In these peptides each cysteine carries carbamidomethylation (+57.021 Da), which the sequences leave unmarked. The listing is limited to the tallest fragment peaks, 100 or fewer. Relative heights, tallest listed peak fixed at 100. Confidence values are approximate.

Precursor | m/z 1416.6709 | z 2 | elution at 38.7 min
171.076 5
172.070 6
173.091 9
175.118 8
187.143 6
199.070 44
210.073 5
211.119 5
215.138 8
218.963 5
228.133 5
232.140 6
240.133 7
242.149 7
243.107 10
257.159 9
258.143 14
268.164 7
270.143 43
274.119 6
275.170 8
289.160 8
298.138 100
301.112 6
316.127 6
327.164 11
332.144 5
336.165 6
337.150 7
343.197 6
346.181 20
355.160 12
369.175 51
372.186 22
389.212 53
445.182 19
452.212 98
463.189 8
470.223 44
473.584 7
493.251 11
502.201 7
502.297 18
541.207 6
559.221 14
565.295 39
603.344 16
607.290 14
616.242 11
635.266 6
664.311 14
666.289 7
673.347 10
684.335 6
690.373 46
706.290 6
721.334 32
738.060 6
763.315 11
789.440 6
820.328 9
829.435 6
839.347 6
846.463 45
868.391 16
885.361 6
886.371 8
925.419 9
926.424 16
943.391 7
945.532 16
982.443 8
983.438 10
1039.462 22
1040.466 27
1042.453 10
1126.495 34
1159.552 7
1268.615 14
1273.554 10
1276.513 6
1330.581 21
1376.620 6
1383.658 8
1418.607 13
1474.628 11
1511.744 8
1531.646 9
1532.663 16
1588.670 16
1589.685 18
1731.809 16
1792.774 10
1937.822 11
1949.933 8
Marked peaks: 171.076: a2; 173.091: int AT; 187.143: int TL-CO; 199.070: b2; 215.138: int TL; 228.133: int LN; 242.149: int LQ; 243.107: int NQ; 257.159: y2-H2O; 258.143: y2-NH3; 270.143: a3; 275.170: y2; 298.138: b3; 301.112: int QGD; 343.197: int TLQ; 369.175: b4; 372.186: y3-NH3; 389.212: y3; 452.212: b5-H2O; 470.223: b5; 502.297: y4; 565.295: b6-H2O; 603.344: y5; 673.347: y6-NH3; 690.373: y6; 789.440: y7; 829.435: y8-NH3; 846.463: y8; 945.532: y9; 1268.615: y11; 1383.658: y12; 1511.744: y13; 1949.933: y17
Ranking:
1. [+26.0157]-DGVATLQGDFAGYKDCYVGVSTLNQK, probable
Mods: an acetaldehyde adduct on the N-terminus
Theoretical neutral mass: 2831.3436 Da
Mass error: -5.8 ppm
Matched intensity: 54%
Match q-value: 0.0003
Taxon: Flavobacterium johnsoniae
Residues whose order the peaks leave open: D1-G2, L6-D9, F10-Y13, C16-Y17, Q25-K26

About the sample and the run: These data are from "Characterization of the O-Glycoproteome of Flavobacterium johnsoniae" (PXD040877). The sample is from Flavobacterium johnsoniae UW101. Sample details: strain: UW101; material: soluble fraction; extract: SDS-PAGE gel bands, trypsin digest. Protease used: trypsin. These spectra were measured on Orbitrap Fusion Lumos.